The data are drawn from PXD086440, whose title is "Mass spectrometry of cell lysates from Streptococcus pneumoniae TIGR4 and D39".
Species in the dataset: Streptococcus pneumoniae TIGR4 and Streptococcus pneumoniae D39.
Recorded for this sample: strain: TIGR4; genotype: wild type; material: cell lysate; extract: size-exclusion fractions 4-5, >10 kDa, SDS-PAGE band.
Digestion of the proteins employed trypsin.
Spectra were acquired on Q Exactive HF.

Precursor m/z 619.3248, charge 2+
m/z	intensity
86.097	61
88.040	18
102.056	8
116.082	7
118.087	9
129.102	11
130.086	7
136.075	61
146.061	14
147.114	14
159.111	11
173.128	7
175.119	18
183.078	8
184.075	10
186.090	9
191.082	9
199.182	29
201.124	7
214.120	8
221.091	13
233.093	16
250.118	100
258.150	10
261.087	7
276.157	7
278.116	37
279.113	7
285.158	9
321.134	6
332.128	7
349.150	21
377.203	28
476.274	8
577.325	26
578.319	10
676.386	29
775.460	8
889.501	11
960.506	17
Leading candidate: NYANVVTVTEK
Certainty: firm, 99%
Modifications: none; Elemental formula: C54H88N14O19; Share of listed intensity explained: 63%; Taxon: Streptococcus pneumoniae; Measured neutral mass: 1236.635 Da; Stretches of unproven order: N1-Y2
Annotated peaks: y1+ = 147.114, y2+ = 276.157, y3+ = 377.203, y4+ = 476.274, y5+ = 577.325, y6+ = 676.386, y7+ = 775.460, y8+ = 889.501, b2+ = 278.116, b3+ = 349.150, y1-H2O+ = 129.102, y1-NH3+ = 130.086, y2-H2O+ = 258.150, b2-NH3+ = 261.087, b3-NH3+ = 332.128, a2+ = 250.118, VT-CO internal = 173.128, AN internal = 186.090, VT internal = 201.124, NV internal = 214.120, ANV internal = 285.158, Imm-E = 102.056, Imm-Y = 136.075